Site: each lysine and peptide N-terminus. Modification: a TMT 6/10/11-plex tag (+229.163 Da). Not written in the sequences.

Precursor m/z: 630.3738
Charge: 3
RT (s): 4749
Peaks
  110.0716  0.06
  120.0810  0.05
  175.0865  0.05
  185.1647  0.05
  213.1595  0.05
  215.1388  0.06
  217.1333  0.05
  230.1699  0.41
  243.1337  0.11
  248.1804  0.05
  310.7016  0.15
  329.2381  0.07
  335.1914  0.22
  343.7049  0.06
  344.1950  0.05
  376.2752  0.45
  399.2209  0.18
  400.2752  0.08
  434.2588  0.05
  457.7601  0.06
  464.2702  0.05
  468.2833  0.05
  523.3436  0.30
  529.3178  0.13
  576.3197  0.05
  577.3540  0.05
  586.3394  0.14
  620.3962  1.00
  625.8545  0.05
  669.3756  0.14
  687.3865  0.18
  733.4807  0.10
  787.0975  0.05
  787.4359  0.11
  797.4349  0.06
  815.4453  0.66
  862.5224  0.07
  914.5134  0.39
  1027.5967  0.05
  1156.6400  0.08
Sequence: VAEGTQVIELPFK (near certain)
Molecular formula: C82[13C]8H147N17[15N]2O24; Precursor mass error: -4.2 ppm; Matched intensity: 80%; Bond coverage: 12 of 12; Organism: Equus caballus; Measured neutral mass: 1888.100 Da; Residues the ladder does not order: none
Fragment assignments: imm F at 120.08 | internal-VI-28 at 185.16 | internal-VI at 213.16 | internal-IE-28 at 215.14 | whole tag at 230.17 | internal-IE at 243.13 | y3^2 at 310.70 | b1 at 329.24 | y1 at 376.28 | b2 at 400.28 | y2 at 523.34 | b3 at 529.32 | b4 at 586.34 | y3 at 620.40 | b5-18 at 669.38 | b5 at 687.39 | y4 at 733.48 | b6-18 at 797.43 | b6 at 815.45 | y5 at 862.52 | b7 at 914.51 | b8 at 1027.60 | b9 at 1156.64

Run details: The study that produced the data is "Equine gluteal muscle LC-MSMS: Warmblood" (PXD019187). Species sampled: Equus caballus. Sample details: strain: Warmblood; material: gluteus medius muscle; mixed groups: myofibrillar myopathy and control horses in one TMT10 set; extract: RIPA buffer protein extract, tryptic peptides. Proteins were digested with trypsin. The data come from Q Exactive HF.